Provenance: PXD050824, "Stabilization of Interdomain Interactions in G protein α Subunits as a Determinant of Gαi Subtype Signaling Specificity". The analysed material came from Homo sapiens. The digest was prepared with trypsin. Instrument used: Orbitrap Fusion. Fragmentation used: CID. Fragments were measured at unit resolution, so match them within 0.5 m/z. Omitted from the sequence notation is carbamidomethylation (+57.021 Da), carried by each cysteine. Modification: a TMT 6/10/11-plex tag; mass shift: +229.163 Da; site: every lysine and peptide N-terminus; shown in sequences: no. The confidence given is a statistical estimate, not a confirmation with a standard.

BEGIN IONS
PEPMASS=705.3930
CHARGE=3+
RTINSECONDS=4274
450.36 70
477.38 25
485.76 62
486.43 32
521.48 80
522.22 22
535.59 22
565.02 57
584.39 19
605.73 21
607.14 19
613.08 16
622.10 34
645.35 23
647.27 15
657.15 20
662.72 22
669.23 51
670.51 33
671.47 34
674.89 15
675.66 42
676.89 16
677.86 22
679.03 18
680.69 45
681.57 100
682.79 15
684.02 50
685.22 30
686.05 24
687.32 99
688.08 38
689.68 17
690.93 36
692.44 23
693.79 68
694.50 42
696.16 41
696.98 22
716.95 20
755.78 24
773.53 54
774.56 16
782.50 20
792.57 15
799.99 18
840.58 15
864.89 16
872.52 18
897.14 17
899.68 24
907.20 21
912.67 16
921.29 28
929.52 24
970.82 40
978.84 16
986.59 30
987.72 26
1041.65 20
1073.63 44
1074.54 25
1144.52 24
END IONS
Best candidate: RSVNVNAASGGVQNSGIVR
Reliability: 0.99
PTMs: only the fixed ones
Monoisotopic mass: 2113.1555 Da
Precursor error: +0.8 ppm
Matched intensity: 37%
Bonds covered: 10 of 18
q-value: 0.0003
Source protein: Protein NEDD1 (NEDD1, Q8NHV4)
Protein positions: 324-342
Organism: Homo sapiens
Observed mass: 2113.157 Da
Residues the ladder does not order: R1-N6, S15-I17, V18-R19
Peak assignments:
450.36 b6++
485.76 b7++
521.48 b8++
565.02 b9++
613.08 b11-H2O++
622.10 b11++
645.35 y6+
671.47 b12++
773.53 y7+
774.56 y7+ iso1
792.57 b14++
864.89 b16++ or y18++
872.52 y8+
899.68 b6+
921.29 b17++
929.52 y9+
970.82 b18++ or b7+
986.59 y10+
1041.65 b8+
1073.63 y11+
1074.54 y11+ iso1
1144.52 y12+